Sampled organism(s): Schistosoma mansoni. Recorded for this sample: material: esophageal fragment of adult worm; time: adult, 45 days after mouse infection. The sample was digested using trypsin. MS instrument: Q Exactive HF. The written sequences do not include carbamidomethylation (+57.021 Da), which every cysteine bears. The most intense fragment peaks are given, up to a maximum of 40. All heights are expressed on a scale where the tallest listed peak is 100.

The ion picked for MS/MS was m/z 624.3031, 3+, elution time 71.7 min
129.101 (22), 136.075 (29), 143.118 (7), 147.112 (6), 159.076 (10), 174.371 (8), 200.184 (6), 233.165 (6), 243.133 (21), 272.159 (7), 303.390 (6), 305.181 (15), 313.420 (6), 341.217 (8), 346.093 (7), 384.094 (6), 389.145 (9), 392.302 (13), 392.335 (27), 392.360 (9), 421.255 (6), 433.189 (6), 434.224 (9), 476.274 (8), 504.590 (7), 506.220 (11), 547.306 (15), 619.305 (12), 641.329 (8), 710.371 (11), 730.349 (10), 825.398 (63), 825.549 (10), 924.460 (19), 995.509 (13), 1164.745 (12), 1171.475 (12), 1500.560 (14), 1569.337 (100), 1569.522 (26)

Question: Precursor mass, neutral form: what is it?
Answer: 1869.887 Da = 3 × (m/z − 1.00728).

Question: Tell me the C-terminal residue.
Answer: K (lysine).

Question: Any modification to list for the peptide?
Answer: No, there is none to report.

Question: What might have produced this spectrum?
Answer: IEYNVEQAVDYIESAK, secure

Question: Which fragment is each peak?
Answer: 147.112 y1 | 305.181 y3 | 434.224 y4 | 547.306 y5 | 710.371 y6 | 825.398 y7 | 924.460 y8 | 995.509 y9 | 243.133 b2 | 619.305 b5 | 129.101 y1-H2O | 506.220 internal EYNV | 136.075 Imm-Y

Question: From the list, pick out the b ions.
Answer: b2 and b5.

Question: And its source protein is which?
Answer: Putative syntaxin (A0A5K4EAN1), residues 236 to 251; number of other genes with the same peptide: 1.

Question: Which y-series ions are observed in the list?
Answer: y1, y3, y4, y5, y6, y7, y8 and y9.